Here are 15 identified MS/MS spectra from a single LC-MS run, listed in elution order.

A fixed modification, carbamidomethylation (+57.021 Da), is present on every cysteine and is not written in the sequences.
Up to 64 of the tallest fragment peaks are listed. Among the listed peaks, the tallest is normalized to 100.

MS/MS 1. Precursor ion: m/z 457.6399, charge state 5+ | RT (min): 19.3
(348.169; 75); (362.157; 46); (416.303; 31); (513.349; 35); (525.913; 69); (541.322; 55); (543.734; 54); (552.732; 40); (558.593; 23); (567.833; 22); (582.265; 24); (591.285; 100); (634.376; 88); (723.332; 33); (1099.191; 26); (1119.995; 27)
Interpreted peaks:
591.285 → b(14)+++
634.376 → y(11)++
525.913 → b(12)+++
541.322 → y(9)++
543.734 → b(8)-H2O++
552.732 → b(8)++
513.349 → y(4)+
723.332 → b(5)+
416.303 → y(3)+
Best candidate: DRQWHMYSVTDRPVPIKR, probability 90%
PTMs: none | Monoisotopic mass: 2283.1695 Da

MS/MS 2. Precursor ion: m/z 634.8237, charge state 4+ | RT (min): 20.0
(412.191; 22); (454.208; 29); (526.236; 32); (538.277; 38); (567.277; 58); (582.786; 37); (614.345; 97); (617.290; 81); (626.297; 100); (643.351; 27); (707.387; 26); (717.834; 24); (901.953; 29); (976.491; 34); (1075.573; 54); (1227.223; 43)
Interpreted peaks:
626.297 → b(12)++
617.290 → b(12)-H2O++
567.277 → b(4)+
1075.573 → y(9)+
538.277 → y(9)++
582.786 → b(11)++
976.491 → y(8)+
526.236 → b(10)++
454.208 → b(8)++
643.351 → y(11)++
Best candidate: SRWHPAGDSGISPIVDSEKEQIK, probability 90%
PTMs: none | Monoisotopic mass: 2535.2718 Da

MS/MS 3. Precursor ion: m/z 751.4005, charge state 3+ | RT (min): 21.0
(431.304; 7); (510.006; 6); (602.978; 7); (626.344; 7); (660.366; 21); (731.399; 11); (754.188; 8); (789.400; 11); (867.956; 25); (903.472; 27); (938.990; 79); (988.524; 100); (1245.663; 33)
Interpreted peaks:
988.524 → y(18)++
938.990 → y(17)++
903.472 → y(16)++
867.956 → y(15)++
660.366 → y(6)+
Best candidate: YIVAAVAQFEKDKENDVGKK, probability 90%
PTMs: none | Monoisotopic mass: 2251.1848 Da

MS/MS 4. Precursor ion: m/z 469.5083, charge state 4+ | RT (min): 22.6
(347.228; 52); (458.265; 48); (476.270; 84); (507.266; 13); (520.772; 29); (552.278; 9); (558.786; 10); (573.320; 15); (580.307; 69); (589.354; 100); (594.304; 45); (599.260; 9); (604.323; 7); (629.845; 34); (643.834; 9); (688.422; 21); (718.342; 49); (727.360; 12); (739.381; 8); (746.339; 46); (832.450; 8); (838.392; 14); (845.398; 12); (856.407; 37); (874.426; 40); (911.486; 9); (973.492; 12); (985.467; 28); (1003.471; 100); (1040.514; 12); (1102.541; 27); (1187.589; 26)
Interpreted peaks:
589.354 → y(5)+
476.270 → y(4)+
347.228 → y(3)+
458.265 → y(4)-H2O+
746.339 → internal PKEDEF
594.304 → b(10)++
520.772 → b(9)++
1187.589 → b(10)+
688.422 → y(6)+
1040.514 → b(9)+
911.486 → b(8)+
643.834 → b(11)++
Best candidate: ALEKPKEDEFVLELSK, probability 90%
PTMs: none | Monoisotopic mass: 1874.0037 Da

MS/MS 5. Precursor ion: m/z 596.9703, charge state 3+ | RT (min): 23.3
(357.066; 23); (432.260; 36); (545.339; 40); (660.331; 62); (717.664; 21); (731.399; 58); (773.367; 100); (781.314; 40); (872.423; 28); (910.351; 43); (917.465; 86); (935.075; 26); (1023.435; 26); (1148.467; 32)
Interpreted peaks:
773.367 → b(7)+
917.465 → y(9)+
731.399 → y(7)+
545.339 → y(5)+
432.260 → y(4)+
872.423 → b(8)+
Best candidate: KDAESELVGEADLSVAR, probability 90%
PTMs: none | Monoisotopic mass: 1787.8901 Da

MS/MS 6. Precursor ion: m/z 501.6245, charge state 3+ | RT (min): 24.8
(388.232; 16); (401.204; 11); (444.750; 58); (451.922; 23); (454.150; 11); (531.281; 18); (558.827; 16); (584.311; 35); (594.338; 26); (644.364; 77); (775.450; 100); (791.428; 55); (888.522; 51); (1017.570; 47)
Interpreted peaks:
775.450 → y(6)+
888.522 → y(7)+
1017.570 → y(8)+
594.338 → y(10)++
388.232 → y(6)++
558.827 → y(9)++
401.204 → internal TAVE
Best candidate: LTTAVELPKDFIR, probability 90%
PTMs: none | Monoisotopic mass: 1501.8504 Da

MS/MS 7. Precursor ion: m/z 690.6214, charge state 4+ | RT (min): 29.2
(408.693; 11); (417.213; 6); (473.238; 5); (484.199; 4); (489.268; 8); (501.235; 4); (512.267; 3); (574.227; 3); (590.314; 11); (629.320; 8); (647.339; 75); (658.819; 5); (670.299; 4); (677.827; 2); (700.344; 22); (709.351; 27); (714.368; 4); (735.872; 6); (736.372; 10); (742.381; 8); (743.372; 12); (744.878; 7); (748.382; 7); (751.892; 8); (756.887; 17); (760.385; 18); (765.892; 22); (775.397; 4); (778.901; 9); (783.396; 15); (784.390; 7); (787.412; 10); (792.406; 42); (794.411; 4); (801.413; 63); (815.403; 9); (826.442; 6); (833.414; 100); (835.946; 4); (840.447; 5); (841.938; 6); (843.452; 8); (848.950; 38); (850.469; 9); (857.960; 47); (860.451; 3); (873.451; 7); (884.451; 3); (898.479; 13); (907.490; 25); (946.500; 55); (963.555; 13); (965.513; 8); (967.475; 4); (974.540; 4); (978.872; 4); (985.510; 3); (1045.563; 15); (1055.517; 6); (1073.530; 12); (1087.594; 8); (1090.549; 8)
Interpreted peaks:
833.414 → y(7)+
647.339 → y(6)+
801.413 → b(14)++
946.500 → y(8)+
857.960 → b(15)++
792.406 → b(14)-H2O++
848.950 → b(15)-H2O++
709.351 → b(12)++
907.490 → b(16)++
765.892 → b(13)++
700.344 → b(12)-H2O++
756.887 → b(13)-H2O++
1045.563 → y(9)+
898.479 → b(16)-H2O++
1073.530 → b(9)-NH3+
590.314 → y(5)+
408.693 → y(7)-NH3++
815.403 → y(7)-H2O+
629.320 → y(6)-H2O+
742.381 → b(6)+
489.268 → y(4)+
1090.549 → b(9)+
417.213 → y(7)++
473.238 → b(12)+++
658.819 → b(11)++
Best candidate: QKLENEGKYPETIALVLWGTDNIK, probability 99%
PTMs: none | Monoisotopic mass: 2758.4541 Da

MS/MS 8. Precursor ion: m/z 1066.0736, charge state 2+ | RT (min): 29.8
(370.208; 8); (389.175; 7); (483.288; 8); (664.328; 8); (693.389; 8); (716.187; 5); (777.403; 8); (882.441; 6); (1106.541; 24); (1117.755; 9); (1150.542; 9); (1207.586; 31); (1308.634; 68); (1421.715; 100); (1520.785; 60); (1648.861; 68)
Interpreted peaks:
1421.715 → y(13)+
1648.861 → y(15)+
1308.634 → y(12)+
1520.785 → y(14)+
1207.586 → y(11)+
1106.541 → y(10)+
777.403 → y(7)+
370.208 → b(4)+
483.288 → b(5)+
693.389 → b(7)-NH3+
664.328 → y(6)+
Best candidate: LANALQVLTTSNQLSSSLDR, probability 90%
PTMs: none | Monoisotopic mass: 2130.1281 Da

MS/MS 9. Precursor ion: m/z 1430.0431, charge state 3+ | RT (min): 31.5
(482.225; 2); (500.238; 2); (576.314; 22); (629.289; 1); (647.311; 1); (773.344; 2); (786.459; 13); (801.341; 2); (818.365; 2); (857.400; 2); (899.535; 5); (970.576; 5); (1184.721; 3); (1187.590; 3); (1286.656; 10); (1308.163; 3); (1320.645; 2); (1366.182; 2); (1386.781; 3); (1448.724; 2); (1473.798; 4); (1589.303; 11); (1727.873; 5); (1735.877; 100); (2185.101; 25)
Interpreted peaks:
1735.877 → y(32)++
2185.101 → y(20)+
576.314 → y(5)+
786.459 → y(7)+
1589.303 → y(29)++
899.535 → y(8)+
970.576 → y(9)+
1473.798 → y(14)+
1386.781 → y(13)+
1184.721 → y(11)+
801.341 → b(7)-NH3+
500.238 → b(4)+
818.365 → b(7)+
482.225 → b(4)-H2O+
647.311 → b(5)+
629.289 → b(5)-H2O+
Best candidate: EIEQFGNPPVFTAEDTTKVPEVQEESSDTIALPIPGQFK, probability 90%
PTMs: none | Monoisotopic mass: 4287.1111 Da

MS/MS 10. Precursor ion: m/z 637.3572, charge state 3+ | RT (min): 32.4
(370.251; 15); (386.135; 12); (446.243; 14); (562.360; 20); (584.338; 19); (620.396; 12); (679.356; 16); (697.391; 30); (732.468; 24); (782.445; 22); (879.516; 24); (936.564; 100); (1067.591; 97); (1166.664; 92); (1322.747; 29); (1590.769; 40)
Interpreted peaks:
936.564 → y(9)+
1067.591 → y(10)+
1166.664 → y(11)+
697.391 → y(14)++
1322.747 → y(13)+
879.516 → y(8)+
732.468 → y(7)+
782.445 → y(16)++
562.360 → y(5)+
Best candidate: GAAFGLAGVVMGFGISSLKK, probability 90%
PTMs: none | Monoisotopic mass: 1909.0495 Da

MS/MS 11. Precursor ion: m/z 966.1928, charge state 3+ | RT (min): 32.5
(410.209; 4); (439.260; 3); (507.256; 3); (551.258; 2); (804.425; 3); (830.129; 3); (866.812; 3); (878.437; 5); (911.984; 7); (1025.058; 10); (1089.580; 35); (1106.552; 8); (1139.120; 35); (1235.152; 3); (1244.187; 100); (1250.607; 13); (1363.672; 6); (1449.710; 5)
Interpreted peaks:
1244.187 → y(23)++
1139.120 → y(21)++
1089.580 → y(20)++
1025.058 → y(19)++
911.984 → y(17)++
410.209 → b(4)+
507.256 → b(5)+
804.425 → y(15)++
Best candidate: (pyro)-QAVQPLVEILNTGSEREQHAAIAALVR, probability 90%
PTMs: cyclisation to pyroglutamate on the N-terminus | Monoisotopic mass: 2895.5567 Da

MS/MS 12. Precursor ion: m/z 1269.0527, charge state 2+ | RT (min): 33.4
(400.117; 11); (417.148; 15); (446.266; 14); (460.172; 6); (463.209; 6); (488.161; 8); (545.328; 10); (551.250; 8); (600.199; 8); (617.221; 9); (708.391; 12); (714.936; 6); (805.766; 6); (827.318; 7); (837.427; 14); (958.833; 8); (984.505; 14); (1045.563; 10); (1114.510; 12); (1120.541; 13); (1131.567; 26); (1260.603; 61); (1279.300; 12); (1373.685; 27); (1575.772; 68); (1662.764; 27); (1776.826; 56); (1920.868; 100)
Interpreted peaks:
1920.868 → y(17)+
1575.772 → y(13)+
1260.603 → y(10)+
1776.826 → y(15)+
1373.685 → y(11)+
1662.764 → y(14)+
1131.567 → y(9)+
417.148 → b(3)+
446.266 → y(4)+
837.427 → y(7)+
984.505 → y(8)+
708.391 → y(6)+
545.328 → y(5)+
617.221 → b(5)+
Best candidate: WDDAEGSNSSDIEFFEYVEAVK, probability 99%
PTMs: none | Monoisotopic mass: 2536.0918 Da

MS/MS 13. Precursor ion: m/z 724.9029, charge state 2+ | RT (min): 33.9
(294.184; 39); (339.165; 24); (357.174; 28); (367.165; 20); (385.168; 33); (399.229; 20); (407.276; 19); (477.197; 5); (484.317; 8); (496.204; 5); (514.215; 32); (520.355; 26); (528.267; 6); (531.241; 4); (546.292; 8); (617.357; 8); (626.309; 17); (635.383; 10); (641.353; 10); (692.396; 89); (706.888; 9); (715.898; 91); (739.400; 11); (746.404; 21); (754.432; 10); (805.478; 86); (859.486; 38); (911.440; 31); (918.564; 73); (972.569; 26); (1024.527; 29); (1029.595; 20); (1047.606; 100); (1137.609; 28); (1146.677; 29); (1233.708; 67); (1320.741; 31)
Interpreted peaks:
1047.606 → y(9)+
715.898 → p-H2O++
692.396 → y(6)+
805.478 → y(7)+
918.564 → y(8)+
1233.708 → y(11)+
294.184 → y(2)+
385.168 → b(4)-NH3+
514.215 → b(5)-NH3+
1320.741 → y(12)+
911.440 → b(9)-H2O+
1146.677 → y(10)+
1024.527 → b(10)-H2O+
1137.609 → b(11)-H2O+
520.355 → y(4)+
1029.595 → y(9)-H2O+
626.309 → b(6)-H2O+
739.400 → b(7)-H2O+
635.383 → y(5)+
617.357 → y(11)++
531.241 → b(5)+
Best candidate: QSSVELLGDLLFK, probability 99%
PTMs: none | Monoisotopic mass: 1447.7922 Da

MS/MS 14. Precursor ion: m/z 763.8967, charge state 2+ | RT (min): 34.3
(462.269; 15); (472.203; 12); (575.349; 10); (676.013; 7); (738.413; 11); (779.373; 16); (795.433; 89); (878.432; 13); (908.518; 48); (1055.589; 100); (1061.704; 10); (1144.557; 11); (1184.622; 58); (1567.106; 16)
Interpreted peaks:
1055.589 → y(9)+
795.433 → y(7)+
1184.622 → y(10)+
908.518 → y(8)+
462.269 → y(4)+
472.203 → b(4)+
738.413 → y(6)+
575.349 → y(5)+
Best candidate: DNLEFLGYLSSLR, probability 99%
PTMs: none | Monoisotopic mass: 1525.7777 Da

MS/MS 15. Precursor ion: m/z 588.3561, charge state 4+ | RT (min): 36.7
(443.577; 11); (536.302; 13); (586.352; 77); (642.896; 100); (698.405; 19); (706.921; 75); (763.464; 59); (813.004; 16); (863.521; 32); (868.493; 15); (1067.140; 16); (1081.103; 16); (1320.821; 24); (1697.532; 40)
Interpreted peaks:
642.896 → y(11)++
586.352 → y(10)++
706.921 → y(12)++
763.464 → y(13)++
863.521 → y(15)++
698.405 → y(12)-NH3++
813.004 → y(14)++
Best candidate: ELTPAITVLQLFLSSPRPVLR, probability 90%
PTMs: none | Monoisotopic mass: 2349.3784 Da

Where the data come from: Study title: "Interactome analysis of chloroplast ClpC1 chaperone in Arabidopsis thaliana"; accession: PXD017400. The sample analysed here came from Arabidopsis thaliana. In vivo substrate trapping of the chloroplast chaperone CLPC1 in Arabidopsis thaliana. Rosette leaf extracts from plants expressing STREPII-tagged CLPC1 wild type or a Walker B trap mutant were affinity purified and analysed by gel-slice LC-MS/MS to find enriched interactors. Strep-Tactin XT affinity purification, SDS-PAGE, 6 gel slices per lane, in-gel trypsin digestion, nanoLC C18 100 min gradient, Q Exactive data-dependent MS/MS. Sample details: material: rosette leaf, StrepTactin affinity eluate. Proteins were digested with trypsin. Spectrometer: Q Exactive.